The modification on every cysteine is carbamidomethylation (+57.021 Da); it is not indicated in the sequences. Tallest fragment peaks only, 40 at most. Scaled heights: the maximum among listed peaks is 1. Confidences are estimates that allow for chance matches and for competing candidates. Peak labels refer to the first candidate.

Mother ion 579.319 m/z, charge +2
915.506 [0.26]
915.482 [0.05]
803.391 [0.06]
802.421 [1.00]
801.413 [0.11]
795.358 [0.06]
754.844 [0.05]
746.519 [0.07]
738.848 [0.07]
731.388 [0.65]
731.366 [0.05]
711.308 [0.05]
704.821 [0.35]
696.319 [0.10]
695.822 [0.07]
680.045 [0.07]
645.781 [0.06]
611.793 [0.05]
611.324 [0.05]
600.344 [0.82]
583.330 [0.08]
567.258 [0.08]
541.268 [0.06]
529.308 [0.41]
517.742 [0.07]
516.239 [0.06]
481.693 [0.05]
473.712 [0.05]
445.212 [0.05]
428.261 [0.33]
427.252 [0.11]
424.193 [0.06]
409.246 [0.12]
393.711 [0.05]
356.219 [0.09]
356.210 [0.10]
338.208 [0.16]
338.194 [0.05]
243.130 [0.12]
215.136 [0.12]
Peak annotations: 215.136: a2+ | 243.130: b2+ | 338.208: b3-H2O+ | 356.219: b3+ | 409.246: b4-H2O+ | 427.252: b4+ | 428.261: y4+ | 529.308: y5+ | 600.344: y6+ | 611.324: b6-H2O+ | 731.388: y7+ | 802.421: y8+ | 915.506: y9+
Best hit: ELIAMATPGVR
Conf.: 0.99
Alternatives: -
Modifications: none | Molecular formula: C50H88N14O15S | Calculated monoisotopic mass: 1156.6274 Da | Bonds covered: 6 of 10 | Source protein: Capsular polysaccharide biosynthesis protein (CCNA_01924, A0A0H3C935) | Residues: 185-195 | Protein's organism: Caulobacter vibrioides | Stretches of unproven order: E1-L2, P8-R11

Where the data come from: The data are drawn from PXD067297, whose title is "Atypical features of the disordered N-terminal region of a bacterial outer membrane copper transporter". The specimen is from Caulobacter vibrioides NA1000. Conditions of this sample: strain: NA1000; medium: PYE. The digest was prepared with trypsin. Mass spectrometer: timsTOF Pro.